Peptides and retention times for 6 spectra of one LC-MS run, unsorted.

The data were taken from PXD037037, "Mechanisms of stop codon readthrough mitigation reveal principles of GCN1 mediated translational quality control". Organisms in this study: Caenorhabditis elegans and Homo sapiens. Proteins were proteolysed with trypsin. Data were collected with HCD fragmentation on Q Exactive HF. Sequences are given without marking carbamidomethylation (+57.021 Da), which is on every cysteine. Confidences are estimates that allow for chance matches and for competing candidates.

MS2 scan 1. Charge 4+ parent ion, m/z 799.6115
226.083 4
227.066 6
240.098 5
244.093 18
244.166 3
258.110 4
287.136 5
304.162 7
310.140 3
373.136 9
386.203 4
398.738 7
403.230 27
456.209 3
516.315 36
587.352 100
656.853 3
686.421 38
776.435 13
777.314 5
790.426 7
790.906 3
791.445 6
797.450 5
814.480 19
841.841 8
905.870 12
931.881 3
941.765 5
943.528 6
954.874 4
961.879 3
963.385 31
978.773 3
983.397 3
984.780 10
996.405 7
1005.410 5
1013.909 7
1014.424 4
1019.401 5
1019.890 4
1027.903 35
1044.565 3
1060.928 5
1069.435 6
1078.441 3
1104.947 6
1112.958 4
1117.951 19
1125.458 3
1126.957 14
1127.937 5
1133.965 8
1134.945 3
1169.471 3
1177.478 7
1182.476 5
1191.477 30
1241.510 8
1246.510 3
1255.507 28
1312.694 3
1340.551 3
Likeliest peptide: DQEMNYEESRREQDDEPTEQVAIVER
Match confidence: very strong
Could also be: none found
Marked peaks: 587.352 y5, 686.421 y6, 516.315 y4, 1027.903 b16(2+), 963.385 b15(2+), 1191.477 b19(2+), 1255.507 b20(2+), 403.230 y3, 1117.951 b18-18(2+), 814.480 y7, 244.093 b2, 1126.957 b18(2+), 905.870 b14(2+), 984.780 y24(3+), 373.136 b3, 398.738 y7-18(2+), 304.162 y2, 943.528 y8, 227.066 b2-17, 797.450 y7-17, 941.765 y23(3+), 240.098 int QE-18, 1019.401 b16-17(2+), 1182.476 b19-18(2+), 287.136 y2-17, 386.203 y3-17, 954.874 b15-17(2+), 226.083 b2-18, 258.110 int QE, 1246.510 b20-18(2+), 1340.551 b22(2+), 1044.565 y9, 456.209 int PTEQ
RT (min): 81.7

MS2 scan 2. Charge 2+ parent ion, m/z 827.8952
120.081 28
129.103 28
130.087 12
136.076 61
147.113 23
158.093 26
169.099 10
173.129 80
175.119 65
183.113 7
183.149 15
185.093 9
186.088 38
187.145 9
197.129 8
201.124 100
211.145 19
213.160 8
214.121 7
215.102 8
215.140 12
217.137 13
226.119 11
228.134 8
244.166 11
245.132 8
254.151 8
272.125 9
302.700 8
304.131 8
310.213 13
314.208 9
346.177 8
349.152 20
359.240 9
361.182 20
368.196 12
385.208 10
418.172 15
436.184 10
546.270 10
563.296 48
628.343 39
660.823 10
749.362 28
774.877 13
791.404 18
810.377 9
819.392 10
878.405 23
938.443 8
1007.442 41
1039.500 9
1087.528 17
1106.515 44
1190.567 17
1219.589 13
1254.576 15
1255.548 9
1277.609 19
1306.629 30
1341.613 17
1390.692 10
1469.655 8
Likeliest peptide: NAYSLVEEGEPQYR
Match confidence: very strong
Could also be: none found
Marked peaks: 175.119 y1, 136.076 Y immonium, 563.296 y4, 1106.515 y9, 1007.442 y8, 186.088 b2, 1306.629 y11, 749.362 y6, 158.093 a2, 878.405 y7, 349.152 b3, 418.172 b4-18, 1219.589 y10, 436.184 b4, 546.270 y4-17
RT (min): 91.0

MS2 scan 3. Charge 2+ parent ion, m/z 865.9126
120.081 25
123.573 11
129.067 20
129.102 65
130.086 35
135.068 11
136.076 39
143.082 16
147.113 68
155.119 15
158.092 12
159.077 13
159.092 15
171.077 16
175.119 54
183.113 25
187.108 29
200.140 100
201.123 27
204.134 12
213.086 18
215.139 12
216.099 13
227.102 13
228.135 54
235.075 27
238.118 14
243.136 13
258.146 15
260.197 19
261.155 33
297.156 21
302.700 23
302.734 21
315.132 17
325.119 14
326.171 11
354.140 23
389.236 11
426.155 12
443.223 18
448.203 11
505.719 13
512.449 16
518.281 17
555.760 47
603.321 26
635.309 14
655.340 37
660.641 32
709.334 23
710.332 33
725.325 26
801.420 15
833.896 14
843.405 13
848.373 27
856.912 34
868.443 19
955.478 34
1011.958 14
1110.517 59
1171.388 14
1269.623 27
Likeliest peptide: NISM[Oxidation]WQSNVHEELK
Match confidence: very strong
Could also be: none found
Marked peaks: 200.140 a2, 147.113 y1, 129.102 y1-18, 228.135 b2, 655.340 y5, 130.086 y1-17, 856.912 parent-18(2+), 955.478 y8, 1269.623 y10, 297.156 b3-18, 260.197 y2, 868.443 y7, 518.281 y4, 159.092 W immonium, 635.309 y10(2+), 389.236 y3
RT (min): 78.8

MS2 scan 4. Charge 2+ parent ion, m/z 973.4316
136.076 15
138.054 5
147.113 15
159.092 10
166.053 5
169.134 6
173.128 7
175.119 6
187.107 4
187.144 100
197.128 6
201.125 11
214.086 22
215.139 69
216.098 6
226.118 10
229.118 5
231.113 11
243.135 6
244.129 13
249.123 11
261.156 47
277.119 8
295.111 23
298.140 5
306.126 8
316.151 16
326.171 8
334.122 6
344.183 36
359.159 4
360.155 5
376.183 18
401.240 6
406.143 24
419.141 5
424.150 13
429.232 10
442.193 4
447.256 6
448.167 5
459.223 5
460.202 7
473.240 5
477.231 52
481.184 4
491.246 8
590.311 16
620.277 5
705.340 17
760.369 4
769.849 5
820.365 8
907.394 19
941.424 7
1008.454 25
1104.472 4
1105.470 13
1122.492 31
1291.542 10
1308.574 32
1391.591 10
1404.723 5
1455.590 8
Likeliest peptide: TLEFM[Oxidation]WNTSDDITDNK
Match confidence: very strong
Could also be: none found
Marked peaks: 187.144 a2, 215.139 b2, 477.231 y4, 261.156 y2, 344.183 b3, 1308.574 y11, 1122.492 y10, 1008.454 y9, 295.111 int FM[Oxidation], 907.394 y8, 376.183 y3, 705.340 y6, 590.311 y5, 147.113 y1, 244.129 y2-17, 1105.470 y10-17, 201.125 int DI-28, 249.123 int EF-28, 159.092 W immonium, 1291.542 y11-17, 326.171 b3-18, 491.246 b4, 277.119 int EF, 1455.590 y12, 820.365 y7, 306.126 int M[Oxidation]W-28, 941.424 parent-64(2+), 460.202 y4-17, 334.122 int M[Oxidation]W, 216.098 int NT, 197.128 b2-18, 243.135 int LE, 459.223 y4-18, 620.277 b5-18, 229.118 int DI, 448.167 int M[Oxidation]WN, 419.141 int TSDD, 473.240 b4-18, 1104.472 y10-18, 760.369 b6-64, 359.159 y3-17
RT (min): 125.2

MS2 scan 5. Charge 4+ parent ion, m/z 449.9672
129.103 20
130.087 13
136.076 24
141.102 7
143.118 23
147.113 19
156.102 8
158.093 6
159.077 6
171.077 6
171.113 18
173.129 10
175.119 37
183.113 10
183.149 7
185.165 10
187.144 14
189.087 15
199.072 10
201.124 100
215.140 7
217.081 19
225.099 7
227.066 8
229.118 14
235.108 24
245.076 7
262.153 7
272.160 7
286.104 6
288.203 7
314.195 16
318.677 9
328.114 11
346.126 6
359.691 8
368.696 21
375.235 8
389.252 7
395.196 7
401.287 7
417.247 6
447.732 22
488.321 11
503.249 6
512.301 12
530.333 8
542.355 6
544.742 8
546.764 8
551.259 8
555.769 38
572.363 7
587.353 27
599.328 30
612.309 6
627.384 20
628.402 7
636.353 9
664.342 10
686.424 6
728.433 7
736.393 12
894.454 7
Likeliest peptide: DIEDTISESAHSHLSR
Match confidence: very strong
Could also be: none found
Marked peaks: 201.124 a2, 555.769 y10(2+), 175.119 y1, 599.328 y5, 447.732 y8(2+), 368.696 y6(2+), 229.118 b2, 736.393 y6, 512.301 y4, 328.114 int EDT-18, 546.764 y10-18(2+), 359.691 y6-18(2+), 375.235 y3, 894.454 y8, 262.153 y2, 346.126 int EDT, 612.309 y11(2+), 503.249 y9-18(2+), 158.093 y1-17
RT (min): 85.3

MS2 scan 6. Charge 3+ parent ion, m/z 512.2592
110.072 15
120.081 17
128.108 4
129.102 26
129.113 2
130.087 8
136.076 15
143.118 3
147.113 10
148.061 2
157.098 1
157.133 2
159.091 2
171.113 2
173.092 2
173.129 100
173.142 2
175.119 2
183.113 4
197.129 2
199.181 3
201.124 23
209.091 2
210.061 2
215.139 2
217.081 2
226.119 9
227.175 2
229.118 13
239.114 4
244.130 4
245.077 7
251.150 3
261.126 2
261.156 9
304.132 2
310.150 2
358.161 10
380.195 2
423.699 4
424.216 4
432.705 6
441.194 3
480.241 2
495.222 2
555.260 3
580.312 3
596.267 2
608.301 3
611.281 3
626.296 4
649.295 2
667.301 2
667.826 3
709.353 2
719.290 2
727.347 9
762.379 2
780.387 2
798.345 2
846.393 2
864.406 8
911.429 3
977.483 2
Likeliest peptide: SLLDEIHTAMYNK
Match confidence: very strong
Could also be: none found
Marked peaks: 173.129 a2, 129.102 y1-18, 201.124 b2, 110.072 H immonium, 136.076 Y immonium, 229.118 int LD, 358.161 int LDE, 147.113 y1, 261.156 y2, 727.347 y6, 864.406 y7, 130.087 y1-17, 245.077 int DE, 432.705 y7(2+), 424.216 y3, 239.114 int HT, 626.296 y5, 183.113 b2-18, 423.699 y7-18(2+), 244.130 y2-17, 611.281 y10(2+), 667.826 y11(2+), 251.150 int IH, 555.260 y4, 199.181 int LL-28, 441.194 int HTAM, 846.393 y7-18, 173.092 int TA, 495.222 int DEIH, 977.483 y8, 480.241 y8-18(2+), 380.195 int EIH, 310.150 int HTA, 304.132 int TAM, 227.175 int LL, 217.081 int DE-28
RT (min): 130.0